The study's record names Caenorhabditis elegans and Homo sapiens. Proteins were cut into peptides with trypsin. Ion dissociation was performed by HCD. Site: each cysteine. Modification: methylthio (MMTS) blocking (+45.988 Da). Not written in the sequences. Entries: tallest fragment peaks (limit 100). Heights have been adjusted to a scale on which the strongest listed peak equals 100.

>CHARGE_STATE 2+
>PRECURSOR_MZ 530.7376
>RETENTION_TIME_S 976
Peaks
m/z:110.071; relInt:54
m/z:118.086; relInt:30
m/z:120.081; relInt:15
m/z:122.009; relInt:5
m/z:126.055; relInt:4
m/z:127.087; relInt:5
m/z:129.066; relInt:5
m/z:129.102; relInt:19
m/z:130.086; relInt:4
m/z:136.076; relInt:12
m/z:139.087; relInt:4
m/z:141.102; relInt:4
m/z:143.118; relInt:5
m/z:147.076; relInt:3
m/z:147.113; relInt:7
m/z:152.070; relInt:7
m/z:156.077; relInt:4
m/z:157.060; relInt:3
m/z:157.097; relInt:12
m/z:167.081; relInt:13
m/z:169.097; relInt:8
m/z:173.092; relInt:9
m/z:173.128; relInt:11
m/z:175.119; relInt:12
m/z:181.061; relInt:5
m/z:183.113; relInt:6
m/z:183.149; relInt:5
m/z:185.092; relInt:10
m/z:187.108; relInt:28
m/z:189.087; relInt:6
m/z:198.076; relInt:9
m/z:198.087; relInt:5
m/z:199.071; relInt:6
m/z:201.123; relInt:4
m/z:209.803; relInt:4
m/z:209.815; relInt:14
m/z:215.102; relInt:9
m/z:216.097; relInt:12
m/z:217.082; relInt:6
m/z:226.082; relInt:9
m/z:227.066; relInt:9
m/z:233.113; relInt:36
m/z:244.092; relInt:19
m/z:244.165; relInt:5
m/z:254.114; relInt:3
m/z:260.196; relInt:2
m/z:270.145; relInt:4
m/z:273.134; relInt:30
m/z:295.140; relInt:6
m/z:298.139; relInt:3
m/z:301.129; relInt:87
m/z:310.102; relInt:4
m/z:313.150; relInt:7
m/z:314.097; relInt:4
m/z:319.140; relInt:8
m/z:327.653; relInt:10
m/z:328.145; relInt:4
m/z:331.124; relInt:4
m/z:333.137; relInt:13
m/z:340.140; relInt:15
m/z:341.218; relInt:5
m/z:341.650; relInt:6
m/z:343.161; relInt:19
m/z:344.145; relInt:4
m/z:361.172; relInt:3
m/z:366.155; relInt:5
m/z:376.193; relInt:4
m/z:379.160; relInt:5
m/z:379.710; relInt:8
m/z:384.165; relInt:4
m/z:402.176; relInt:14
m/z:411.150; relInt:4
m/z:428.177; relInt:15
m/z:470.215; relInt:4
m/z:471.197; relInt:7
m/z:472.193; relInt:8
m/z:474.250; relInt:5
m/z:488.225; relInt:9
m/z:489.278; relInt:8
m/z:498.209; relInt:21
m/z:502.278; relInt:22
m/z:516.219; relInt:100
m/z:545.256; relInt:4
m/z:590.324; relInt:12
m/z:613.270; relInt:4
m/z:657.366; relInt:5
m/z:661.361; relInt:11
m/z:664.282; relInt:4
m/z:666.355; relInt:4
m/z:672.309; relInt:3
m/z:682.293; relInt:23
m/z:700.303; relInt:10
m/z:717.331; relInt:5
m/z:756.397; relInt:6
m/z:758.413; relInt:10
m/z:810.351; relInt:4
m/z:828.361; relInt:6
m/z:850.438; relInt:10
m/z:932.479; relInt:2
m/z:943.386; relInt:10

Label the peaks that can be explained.
118.09 -> y1, 233.11 -> y2, 361.17 -> y3, 545.26 -> y5, 301.13 -> b2, 402.18 -> b3, 516.22 -> b4, 613.27 -> b5, 700.30 -> b6, 828.36 -> b7, 943.39 -> b8, 472.19 -> b8++, 215.10 -> y2-H2O, 343.16 -> y3-H2O, 344.15 -> y3-NH3, 384.17 -> b3-H2O, 498.21 -> b4-H2O, 682.29 -> b6-H2O, 341.65 -> b6-H2O++, 810.35 -> b7-H2O, 273.13 -> a2, 488.23 -> a4, 672.31 -> a6, 157.10 -> int. PS-CO, 167.08 -> int. PS-H2O, 185.09 -> int. PS, 198.09 -> int. TN-H2O, 216.10 -> int. TN, 244.09 -> int. QD, 295.14 -> int. TNP-H2O, 313.15 -> int. TNP, 331.12 -> int. SQD, 379.16 -> int. YTN, 428.18 -> int. PSQD, 110.07 -> Imm-H, 136.08 -> Imm-Y

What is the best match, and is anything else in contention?
HYTNPSQDV
Confidence in the match: almost certain, 99%
Runners-up: none